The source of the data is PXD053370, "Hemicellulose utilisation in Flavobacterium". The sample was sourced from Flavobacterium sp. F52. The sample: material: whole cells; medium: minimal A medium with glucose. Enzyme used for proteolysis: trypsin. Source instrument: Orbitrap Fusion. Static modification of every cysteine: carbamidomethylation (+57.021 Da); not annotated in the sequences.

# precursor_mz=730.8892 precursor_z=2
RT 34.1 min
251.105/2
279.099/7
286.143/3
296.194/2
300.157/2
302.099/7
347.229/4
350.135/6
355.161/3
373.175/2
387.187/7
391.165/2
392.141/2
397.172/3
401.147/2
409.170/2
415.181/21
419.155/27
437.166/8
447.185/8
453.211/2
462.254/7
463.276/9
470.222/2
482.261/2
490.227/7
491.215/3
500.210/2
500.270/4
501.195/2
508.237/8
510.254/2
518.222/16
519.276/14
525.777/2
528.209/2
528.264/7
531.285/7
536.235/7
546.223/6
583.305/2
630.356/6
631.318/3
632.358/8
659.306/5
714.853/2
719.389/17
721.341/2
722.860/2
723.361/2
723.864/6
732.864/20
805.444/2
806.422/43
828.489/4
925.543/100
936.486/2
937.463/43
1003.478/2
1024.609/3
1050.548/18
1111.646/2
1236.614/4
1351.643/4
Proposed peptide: YDASVPVVVGEVAR (high)
Modified residues: none
Bonds covered: 7 of 13
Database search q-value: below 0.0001
Measured neutral mass: 1459.764 Da
Order taken from the database: Y1-D2, G10-R14
Peak identities:
a2: 251.105
b2: 279.099
internal VPV: 296.194
internal EVA: 300.157
b3: 350.135
a4: 409.170
b4-H2O: 419.155
b4: 437.166
y9²⁺: 463.276
a5: 508.237
b5-H2O: 518.222
y5: 531.285
b5: 536.235
y6: 630.356
y8: 828.489
y9: 925.543
y10: 1024.609
y11: 1111.646